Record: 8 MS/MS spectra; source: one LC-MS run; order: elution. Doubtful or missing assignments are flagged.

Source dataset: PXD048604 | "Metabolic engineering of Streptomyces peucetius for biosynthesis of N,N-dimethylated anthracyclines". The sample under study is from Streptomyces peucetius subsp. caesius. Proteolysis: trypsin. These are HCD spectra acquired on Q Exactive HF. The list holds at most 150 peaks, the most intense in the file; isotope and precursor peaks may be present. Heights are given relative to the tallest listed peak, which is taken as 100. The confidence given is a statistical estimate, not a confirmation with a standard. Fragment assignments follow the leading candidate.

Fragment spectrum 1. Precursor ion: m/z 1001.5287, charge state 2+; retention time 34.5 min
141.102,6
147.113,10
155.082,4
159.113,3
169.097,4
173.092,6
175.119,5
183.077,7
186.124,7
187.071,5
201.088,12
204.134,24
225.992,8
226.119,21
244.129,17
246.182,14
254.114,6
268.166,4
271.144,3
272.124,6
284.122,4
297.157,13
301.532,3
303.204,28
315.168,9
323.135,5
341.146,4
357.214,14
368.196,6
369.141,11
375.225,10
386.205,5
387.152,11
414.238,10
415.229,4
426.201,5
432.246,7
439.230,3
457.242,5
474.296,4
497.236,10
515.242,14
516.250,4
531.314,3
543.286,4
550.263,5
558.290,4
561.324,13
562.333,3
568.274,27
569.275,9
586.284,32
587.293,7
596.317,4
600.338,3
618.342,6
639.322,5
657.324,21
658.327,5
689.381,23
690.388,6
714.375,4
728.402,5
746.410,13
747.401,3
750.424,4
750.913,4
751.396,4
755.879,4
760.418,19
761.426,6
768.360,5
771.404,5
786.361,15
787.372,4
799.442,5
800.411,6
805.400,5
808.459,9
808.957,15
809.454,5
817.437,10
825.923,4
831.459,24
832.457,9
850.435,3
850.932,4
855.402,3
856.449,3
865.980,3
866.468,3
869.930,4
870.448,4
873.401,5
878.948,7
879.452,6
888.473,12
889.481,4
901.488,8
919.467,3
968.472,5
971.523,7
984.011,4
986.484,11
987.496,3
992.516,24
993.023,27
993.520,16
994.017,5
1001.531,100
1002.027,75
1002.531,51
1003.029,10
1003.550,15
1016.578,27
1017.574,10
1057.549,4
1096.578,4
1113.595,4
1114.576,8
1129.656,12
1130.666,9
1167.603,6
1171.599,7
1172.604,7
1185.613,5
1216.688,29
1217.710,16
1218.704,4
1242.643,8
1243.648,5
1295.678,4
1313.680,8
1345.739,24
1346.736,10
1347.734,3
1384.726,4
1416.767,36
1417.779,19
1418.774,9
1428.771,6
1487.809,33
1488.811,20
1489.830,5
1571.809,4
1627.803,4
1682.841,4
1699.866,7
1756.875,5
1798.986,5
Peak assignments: -
Interpretation: not identified

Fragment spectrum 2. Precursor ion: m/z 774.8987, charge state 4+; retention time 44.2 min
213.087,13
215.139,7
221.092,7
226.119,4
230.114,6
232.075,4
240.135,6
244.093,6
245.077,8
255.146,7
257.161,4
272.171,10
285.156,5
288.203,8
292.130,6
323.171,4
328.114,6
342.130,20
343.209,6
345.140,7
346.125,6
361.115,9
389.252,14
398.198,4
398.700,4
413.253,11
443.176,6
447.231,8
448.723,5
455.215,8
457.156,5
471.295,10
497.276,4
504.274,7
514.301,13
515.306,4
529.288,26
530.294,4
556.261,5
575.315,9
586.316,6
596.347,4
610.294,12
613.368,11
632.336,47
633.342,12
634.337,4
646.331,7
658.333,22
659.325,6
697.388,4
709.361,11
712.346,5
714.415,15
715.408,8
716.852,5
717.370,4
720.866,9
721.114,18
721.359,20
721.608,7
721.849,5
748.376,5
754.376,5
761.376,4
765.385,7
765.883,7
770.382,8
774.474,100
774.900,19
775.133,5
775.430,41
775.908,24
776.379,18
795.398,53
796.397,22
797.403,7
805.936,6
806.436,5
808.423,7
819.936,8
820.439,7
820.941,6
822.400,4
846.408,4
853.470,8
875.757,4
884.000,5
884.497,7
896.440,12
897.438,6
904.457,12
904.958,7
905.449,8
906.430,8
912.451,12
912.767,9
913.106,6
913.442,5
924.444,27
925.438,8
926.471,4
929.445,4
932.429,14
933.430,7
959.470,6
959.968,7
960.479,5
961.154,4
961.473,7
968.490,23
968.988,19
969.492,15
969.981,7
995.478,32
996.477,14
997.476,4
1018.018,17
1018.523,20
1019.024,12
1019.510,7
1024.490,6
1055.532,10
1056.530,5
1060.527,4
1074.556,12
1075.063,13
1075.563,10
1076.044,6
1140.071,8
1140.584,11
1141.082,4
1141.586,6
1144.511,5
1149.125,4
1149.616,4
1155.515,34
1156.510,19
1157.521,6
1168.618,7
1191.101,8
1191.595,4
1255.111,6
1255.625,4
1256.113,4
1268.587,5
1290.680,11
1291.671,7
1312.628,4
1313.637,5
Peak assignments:
215.139 → b2
255.146 → y2-NH3
272.171 → y2
328.114 → int DET-H2O
343.209 → y3
346.125 → int DET
398.198 → y6²⁺
398.700 → y6²⁺ M+1
448.723 → y7²⁺
471.295 → b4
529.288 → y4
530.294 → y4 M+1
586.316 → b5
658.333 → y5
720.866 → y25⁴⁺
721.114 → y25⁴⁺ M+1
721.359 → y25⁴⁺ M+2
721.608 → y25⁴⁺ M+3
754.376 → y13²⁺
795.398 → y6
796.397 → y6 M+1
797.403 → y6 M+2
896.440 → y7
897.438 → y7 M+1
904.457 → y16²⁺
904.958 → y16²⁺ M+1
912.451 → b17-NH3²⁺
929.445 → b8-H2O
959.470 → y17-H2O²⁺
959.968 → y17-H2O²⁺ M+1
968.490 → y17²⁺
968.988 → y17²⁺ M+1
969.492 → y17²⁺ M+2
1018.018 → y18²⁺
1018.523 → y18²⁺ M+1
1019.024 → y18²⁺ M+2
1024.490 → y8
1060.527 → b9
1074.556 → y19²⁺
1075.063 → y19²⁺ M+1
1075.563 → y19²⁺ M+2
1140.071 → y20²⁺
1155.515 → y9
1156.510 → y9 M+1
1157.521 → y9 M+2
1255.111 → y22²⁺
1312.628 → y23²⁺
Interpretation: TLKQDETMLVQSGRPVGVMQTHEWAPR with an M+2 precursor (confident, 99%)

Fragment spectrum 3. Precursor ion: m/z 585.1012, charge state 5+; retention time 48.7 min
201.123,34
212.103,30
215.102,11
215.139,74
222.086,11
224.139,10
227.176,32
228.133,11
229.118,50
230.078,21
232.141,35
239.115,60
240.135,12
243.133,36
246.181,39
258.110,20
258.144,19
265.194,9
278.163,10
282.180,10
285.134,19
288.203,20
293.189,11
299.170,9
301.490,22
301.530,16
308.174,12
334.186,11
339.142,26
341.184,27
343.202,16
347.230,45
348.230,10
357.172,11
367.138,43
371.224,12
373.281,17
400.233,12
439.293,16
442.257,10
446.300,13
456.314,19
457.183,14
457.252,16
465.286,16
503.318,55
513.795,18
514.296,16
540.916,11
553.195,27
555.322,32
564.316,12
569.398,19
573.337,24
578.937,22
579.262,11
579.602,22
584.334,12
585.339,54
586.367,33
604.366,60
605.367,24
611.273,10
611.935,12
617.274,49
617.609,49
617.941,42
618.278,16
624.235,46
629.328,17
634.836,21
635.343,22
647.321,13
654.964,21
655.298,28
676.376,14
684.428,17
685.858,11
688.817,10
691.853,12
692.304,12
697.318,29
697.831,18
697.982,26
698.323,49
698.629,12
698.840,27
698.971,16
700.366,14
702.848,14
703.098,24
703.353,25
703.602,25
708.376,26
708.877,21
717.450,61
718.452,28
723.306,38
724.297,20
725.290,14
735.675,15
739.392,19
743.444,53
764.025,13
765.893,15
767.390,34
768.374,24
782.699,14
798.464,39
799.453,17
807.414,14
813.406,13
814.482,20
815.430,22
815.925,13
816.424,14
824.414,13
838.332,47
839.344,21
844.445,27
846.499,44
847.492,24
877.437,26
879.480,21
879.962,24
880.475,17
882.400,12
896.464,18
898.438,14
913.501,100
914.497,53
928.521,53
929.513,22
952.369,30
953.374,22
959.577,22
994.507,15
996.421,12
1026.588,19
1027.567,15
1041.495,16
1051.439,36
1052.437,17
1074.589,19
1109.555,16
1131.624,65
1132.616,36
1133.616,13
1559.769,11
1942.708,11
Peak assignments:
201.123 → a2
215.139 → y4-NH3²⁺
229.118 → b2
230.078 → int N[Deamidated]GG
246.181 → y2
258.110 → int GEA
258.144 → a3
347.230 → y3
348.230 → y3 M+1
367.138 → int N[Deamidated]GGH
446.300 → y4
457.183 → int DFHG
503.318 → y5
604.366 → y6
605.367 → y6 M+1
634.836 → y12²⁺
635.343 → y12²⁺ M+1
654.964 → b19³⁺
655.298 → b19³⁺ M+1
708.376 → y13²⁺
708.877 → y13²⁺ M+1
717.450 → y7
718.452 → y7 M+1
735.675 → b21³⁺
765.893 → y14²⁺
815.430 → y15²⁺
815.925 → y15²⁺ M+1
816.424 → y15²⁺ M+2
846.499 → y8
879.480 → y16²⁺
898.438 → y26³⁺
959.577 → y9
1074.589 → y10
1131.624 → y11
Interpretation: IN[Deamidated]GGHGEAVDNVKVDFHGDLELTGVTVK (probable, 90%)

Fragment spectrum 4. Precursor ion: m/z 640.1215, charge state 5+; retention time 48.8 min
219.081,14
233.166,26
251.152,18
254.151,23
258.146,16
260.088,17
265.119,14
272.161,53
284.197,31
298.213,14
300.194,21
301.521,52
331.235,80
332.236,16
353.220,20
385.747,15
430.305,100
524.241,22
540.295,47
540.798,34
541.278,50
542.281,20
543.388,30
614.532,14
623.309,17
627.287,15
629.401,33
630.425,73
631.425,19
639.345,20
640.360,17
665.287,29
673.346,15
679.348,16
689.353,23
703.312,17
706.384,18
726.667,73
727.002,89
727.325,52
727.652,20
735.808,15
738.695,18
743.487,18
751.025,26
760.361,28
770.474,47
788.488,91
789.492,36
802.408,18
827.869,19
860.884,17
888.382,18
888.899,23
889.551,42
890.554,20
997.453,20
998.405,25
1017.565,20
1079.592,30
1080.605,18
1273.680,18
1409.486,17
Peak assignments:
219.081 → int SM
251.152 → int LH
254.151 → b3-H2O
272.161 → b3
284.197 → int VLA
300.194 → int SLV
331.235 → y3
332.236 → y3 M+1
385.747 → y8-H2O²⁺
430.305 → y4
541.278 → b11²⁺
543.388 → y5
630.425 → y6
631.425 → y6 M+1
726.667 → b21³⁺
727.002 → b21³⁺ M+1
770.474 → y8-H2O
788.488 → y8
789.492 → y8 M+1
827.869 → b16²⁺
1273.680 → y13-H2O
Interpretation: ALSMGADKAVHVEDDDLHGTDVMGTSLVLAK with an M+1 precursor (probable, 90%)

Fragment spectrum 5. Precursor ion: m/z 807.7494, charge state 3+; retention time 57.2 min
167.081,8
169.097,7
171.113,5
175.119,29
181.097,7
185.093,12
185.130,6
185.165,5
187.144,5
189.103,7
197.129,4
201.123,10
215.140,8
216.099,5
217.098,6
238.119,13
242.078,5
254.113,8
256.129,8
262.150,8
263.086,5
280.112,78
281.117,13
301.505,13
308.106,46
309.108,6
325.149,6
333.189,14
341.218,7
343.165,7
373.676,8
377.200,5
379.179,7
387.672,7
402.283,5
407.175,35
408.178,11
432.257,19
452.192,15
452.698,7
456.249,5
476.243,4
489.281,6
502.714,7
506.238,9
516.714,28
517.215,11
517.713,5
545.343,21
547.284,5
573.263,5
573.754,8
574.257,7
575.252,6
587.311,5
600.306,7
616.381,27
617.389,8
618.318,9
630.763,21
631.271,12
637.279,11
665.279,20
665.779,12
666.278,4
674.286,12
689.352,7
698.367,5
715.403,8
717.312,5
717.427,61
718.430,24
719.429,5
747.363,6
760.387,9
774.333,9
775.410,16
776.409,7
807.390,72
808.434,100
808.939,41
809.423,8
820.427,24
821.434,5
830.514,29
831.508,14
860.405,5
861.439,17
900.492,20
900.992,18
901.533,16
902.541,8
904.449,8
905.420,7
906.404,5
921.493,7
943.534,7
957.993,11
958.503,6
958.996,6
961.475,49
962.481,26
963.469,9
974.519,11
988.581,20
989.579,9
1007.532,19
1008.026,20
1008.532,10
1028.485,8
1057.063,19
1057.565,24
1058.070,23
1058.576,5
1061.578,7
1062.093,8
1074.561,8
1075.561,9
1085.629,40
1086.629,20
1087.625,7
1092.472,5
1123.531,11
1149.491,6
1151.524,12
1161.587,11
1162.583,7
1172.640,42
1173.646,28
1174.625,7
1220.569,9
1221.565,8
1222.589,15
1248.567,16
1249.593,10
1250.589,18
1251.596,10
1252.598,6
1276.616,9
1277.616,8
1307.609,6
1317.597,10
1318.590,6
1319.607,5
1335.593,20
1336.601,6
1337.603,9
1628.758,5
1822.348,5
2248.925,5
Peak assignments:
167.081 → int SP-H2O
171.113 → int VA
175.119 → y1
185.093 → int SP
185.130 → int AI
187.144 → int IT-CO
197.129 → int IT-H2O
215.140 → int IT
238.119 → int PSA-H2O
256.129 → int PSA
262.150 → y2
280.112 → a2
281.117 → a2 M+1
308.106 → b2
309.108 → b2 M+1
333.189 → y3
379.179 → a3
407.175 → b3
408.178 → b3 M+1
432.257 → y4
506.238 → b4
545.343 → y5
575.252 → b10²⁺
616.381 → y6
617.389 → y6 M+1
717.427 → y7
718.430 → y7 M+1
719.429 → y7 M+2
830.514 → y8
900.492 → y18²⁺
900.992 → y18²⁺ M+1
901.533 → y9
902.541 → y9 M+1
906.404 → b7
957.993 → y19²⁺
958.503 → y19²⁺ M+1
958.996 → y19²⁺ M+2
988.581 → y10
989.579 → y10 M+1
1007.532 → y20²⁺
1008.026 → y20²⁺ M+1
1008.532 → y20²⁺ M+2
1057.063 → y21²⁺
1057.565 → y21²⁺ M+1
1058.070 → y21²⁺ M+2
1058.576 → y21²⁺ M+3
1085.629 → y11
1086.629 → y11 M+1
1087.625 → y11 M+2
1092.472 → b9
1149.491 → b10
1172.640 → y12
1173.646 → y12 M+1
1220.569 → a11
1221.565 → a11 M+1
1248.567 → b11
1307.609 → a12
1317.597 → b12-H2O
1318.590 → b12-H2O M+1
1335.593 → b12
1336.601 → b12 M+1
1337.603 → b12 M+2
Interpretation: C[Carbamidomethyl]FVVDERGEGVSPSAITALVASR with an M+1 precursor (confident, 99%)

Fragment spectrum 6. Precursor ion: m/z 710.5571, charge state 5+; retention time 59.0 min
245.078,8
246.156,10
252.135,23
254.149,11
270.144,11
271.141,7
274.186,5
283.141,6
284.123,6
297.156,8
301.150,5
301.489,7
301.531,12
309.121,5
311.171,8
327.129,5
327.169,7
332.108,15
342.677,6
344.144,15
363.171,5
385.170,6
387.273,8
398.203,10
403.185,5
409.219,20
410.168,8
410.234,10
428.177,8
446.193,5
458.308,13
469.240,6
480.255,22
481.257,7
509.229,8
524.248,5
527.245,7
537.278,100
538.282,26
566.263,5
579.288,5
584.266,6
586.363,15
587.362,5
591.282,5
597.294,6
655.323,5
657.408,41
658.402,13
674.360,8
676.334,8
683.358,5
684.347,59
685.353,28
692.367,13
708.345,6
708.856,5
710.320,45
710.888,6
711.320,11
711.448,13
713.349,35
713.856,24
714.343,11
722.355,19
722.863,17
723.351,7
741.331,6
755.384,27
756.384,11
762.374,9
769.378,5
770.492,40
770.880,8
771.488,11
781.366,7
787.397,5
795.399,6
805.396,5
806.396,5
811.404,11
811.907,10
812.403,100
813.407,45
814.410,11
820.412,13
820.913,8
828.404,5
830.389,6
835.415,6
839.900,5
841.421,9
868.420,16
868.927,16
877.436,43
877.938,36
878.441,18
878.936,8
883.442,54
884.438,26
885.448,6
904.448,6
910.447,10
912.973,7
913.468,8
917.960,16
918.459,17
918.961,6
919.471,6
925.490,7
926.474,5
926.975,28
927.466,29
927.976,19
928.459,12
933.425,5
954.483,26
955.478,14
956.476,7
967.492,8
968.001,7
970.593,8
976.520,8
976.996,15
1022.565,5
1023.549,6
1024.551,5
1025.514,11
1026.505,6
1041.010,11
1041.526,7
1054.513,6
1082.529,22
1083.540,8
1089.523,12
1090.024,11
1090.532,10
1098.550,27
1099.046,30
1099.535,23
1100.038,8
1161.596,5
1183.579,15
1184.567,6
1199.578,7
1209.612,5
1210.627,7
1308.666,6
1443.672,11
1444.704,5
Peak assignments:
245.078 → int ED
246.156 → y2
252.135 → int PAT-H2O
254.149 → int PVG
270.144 → int PAT
271.141 → int GAAA
284.123 → int DPA
301.150 → int ATGA
311.171 → int PVGG
327.129 → b3-H2O
327.169 → int PATG
342.677 → y6²⁺
344.144 → int VED
385.170 → int DPAT
398.203 → int PATGA
409.219 → y3
428.177 → b4-H2O
446.193 → b4
469.240 → int PATGAA
480.255 → y4
481.257 → y4 M+1
527.245 → b5-H2O
537.278 → y5
538.282 → y5 M+1
591.282 → b10-H2O²⁺
676.334 → y15²⁺
684.347 → y6
685.353 → y6 M+1
713.349 → b12-H2O²⁺
713.856 → b12-H2O²⁺ M+1
722.355 → b12²⁺
722.863 → b12²⁺ M+1
755.384 → y7
756.384 → y7 M+1
762.374 → b13-NH3²⁺
770.880 → b13²⁺
811.404 → b14-H2O²⁺
811.907 → b14-H2O²⁺ M+1
812.403 → y8
813.407 → y8 M+1
814.410 → y8 M+2
820.412 → b14²⁺
820.913 → b14²⁺ M+1
841.421 → b24³⁺
868.420 → b16-H2O²⁺
868.927 → b16-H2O²⁺ M+1
877.436 → b16²⁺
877.938 → b16²⁺ M+1
878.441 → b16²⁺ M+2
878.936 → b16²⁺ M+3
883.442 → y9
884.438 → y9 M+1
885.448 → y9 M+2
910.447 → b8-H2O
917.960 → b17-H2O²⁺
918.459 → b17-H2O²⁺ M+1
918.961 → b17-H2O²⁺ M+2
919.471 → b17-H2O²⁺ M+3
926.975 → b17²⁺
954.483 → y10
955.478 → y10 M+1
956.476 → y10 M+2
967.492 → b18-H2O²⁺
968.001 → b18-H2O²⁺ M+1
1025.514 → y11
1082.529 → y12
1083.540 → y12 M+1
1089.523 → b20-H2O²⁺
1090.024 → b20-H2O²⁺ M+1
1090.532 → b20-H2O²⁺ M+2
1098.550 → b20²⁺
1099.046 → b20²⁺ M+1
1183.579 → y13
1199.578 → b10
Interpretation: ESQTVFHVRDPFPVGGVVEDPATGAAAGAFGAYAR with an M+2 precursor (confident, 99%)

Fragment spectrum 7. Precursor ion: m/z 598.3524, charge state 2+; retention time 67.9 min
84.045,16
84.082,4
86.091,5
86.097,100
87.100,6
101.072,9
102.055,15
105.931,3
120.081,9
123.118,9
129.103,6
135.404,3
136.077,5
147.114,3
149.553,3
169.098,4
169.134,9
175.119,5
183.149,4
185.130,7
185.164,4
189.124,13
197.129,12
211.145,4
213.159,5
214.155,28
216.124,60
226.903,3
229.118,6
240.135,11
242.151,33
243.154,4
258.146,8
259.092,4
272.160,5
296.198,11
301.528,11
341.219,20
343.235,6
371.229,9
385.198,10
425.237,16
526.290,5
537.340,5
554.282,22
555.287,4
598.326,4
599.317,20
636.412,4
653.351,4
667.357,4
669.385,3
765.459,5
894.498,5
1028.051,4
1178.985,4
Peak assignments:
84.045 → immonium E-H2O
86.097 → immonium L/I
87.100 → immonium L/I M+1
101.072 → a1
102.055 → immonium E
189.124 → y2
214.155 → a2
242.151 → b2
243.154 → b2 M+1
296.198 → int VPV
341.219 → b3
537.340 → b5
554.282 → int PVVEE
555.287 → int PVVEE M+1
636.412 → b6
765.459 → b7
894.498 → b8
Interpretation: [Carbamidomethyl]-ALVPVVEELLG (likely, 70%); else something unlisted (unlikely, 30%)

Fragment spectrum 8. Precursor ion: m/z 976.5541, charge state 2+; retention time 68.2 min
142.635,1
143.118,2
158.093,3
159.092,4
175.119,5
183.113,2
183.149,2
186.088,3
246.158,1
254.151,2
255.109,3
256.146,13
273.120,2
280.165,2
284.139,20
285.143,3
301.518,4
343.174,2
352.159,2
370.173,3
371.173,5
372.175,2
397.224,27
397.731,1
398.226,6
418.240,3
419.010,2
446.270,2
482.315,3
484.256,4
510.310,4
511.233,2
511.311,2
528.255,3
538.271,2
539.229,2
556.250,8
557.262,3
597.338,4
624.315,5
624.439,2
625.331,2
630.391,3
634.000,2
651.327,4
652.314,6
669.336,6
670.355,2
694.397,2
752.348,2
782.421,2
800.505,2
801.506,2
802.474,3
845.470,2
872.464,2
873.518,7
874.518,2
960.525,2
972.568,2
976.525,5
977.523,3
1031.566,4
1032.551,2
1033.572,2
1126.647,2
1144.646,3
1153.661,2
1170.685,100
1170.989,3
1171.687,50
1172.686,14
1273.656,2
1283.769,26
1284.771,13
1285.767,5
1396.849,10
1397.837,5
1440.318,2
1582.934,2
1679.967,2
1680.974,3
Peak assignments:
158.093 → a2
159.092 → immonium W
175.119 → y1
186.088 → b2
246.158 → y2
255.109 → b3-H2O
256.146 → int PW-CO
273.120 → b3
284.139 → int PW
285.143 → int PW M+1
352.159 → b4-H2O
370.173 → b4
371.173 → int SPW
372.175 → int SPW M+1
397.224 → int PWL
398.226 → int PWL M+1
446.270 → y4
484.256 → int SPWL
510.310 → int PWLL
511.311 → int PWLL M+1
528.255 → a5
556.250 → b5
630.391 → y6
651.327 → b6-H2O
669.336 → b6
782.421 → b7
802.474 → y8
873.518 → y9
874.518 → y9 M+1
972.568 → y10
1153.661 → y12-NH3
1170.685 → y12
1171.687 → y12 M+1
1172.686 → y12 M+2
1283.769 → y13
1284.771 → y13 M+1
1285.767 → y13 M+2
1396.849 → y14
1582.934 → y15
1679.967 → y16
1680.974 → y16 M+1
Interpretation: [Carbamidomethyl]-GASPWLLPTVATAALSLAR (likely, 65%); else something unlisted (unlikely, 35%)